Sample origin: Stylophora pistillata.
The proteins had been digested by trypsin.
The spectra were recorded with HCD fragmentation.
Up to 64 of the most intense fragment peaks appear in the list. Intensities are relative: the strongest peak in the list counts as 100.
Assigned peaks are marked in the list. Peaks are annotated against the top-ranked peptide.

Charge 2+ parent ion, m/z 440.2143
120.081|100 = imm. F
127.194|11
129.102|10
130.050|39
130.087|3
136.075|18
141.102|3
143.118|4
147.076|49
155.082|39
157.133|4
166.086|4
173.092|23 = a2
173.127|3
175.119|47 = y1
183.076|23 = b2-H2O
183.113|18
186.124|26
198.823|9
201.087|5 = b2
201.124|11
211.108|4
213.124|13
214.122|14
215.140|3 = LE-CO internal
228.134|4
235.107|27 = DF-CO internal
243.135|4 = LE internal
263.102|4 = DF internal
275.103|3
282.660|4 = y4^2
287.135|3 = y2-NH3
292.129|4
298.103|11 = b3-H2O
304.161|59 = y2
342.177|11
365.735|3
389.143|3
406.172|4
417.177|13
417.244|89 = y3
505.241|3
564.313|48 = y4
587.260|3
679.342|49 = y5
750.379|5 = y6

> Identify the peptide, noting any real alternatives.
EADFLER
Estimated confidence: 99%

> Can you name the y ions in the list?
y1, y2, y3, y4, y5 and y6.

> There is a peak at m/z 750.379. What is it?
Peak m/z 750.379 -> y6: the last 6 residues (ADFLER), charge 1+.